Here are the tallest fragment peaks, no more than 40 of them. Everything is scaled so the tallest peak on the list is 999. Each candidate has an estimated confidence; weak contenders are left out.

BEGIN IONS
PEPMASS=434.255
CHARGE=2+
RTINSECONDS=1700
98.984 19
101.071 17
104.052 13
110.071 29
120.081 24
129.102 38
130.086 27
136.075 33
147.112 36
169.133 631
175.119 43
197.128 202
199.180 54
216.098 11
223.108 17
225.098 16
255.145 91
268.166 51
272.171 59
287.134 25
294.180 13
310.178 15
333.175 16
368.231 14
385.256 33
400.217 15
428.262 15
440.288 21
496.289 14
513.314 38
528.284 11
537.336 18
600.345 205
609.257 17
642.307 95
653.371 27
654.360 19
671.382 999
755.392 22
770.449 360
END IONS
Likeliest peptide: PVASQLPR
Assignment confidence: 0.90
Next best: none in contention
PTMs: none
Explained intensity: 84%
Measured neutral mass: 866.495 Da
Annotation:
101.071 Q immonium
169.133 a2
175.119 y1
197.128 b2
216.098 internal SQ
255.145 y2-17
268.166 b3
272.171 y2
287.134 internal ASQ
368.231 y3-17
385.256 y3
400.217 internal ASQL
496.289 y4-17
513.314 y4
600.345 y5
653.371 y6-18
654.360 y6-17
671.382 y6
770.449 y7

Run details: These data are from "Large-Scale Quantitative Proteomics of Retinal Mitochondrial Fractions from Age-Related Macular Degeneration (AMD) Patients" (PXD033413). Sample organism: Homo sapiens. Digest: trypsin. The experiment used Orbitrap Fusion Lumos as its mass spectrometer.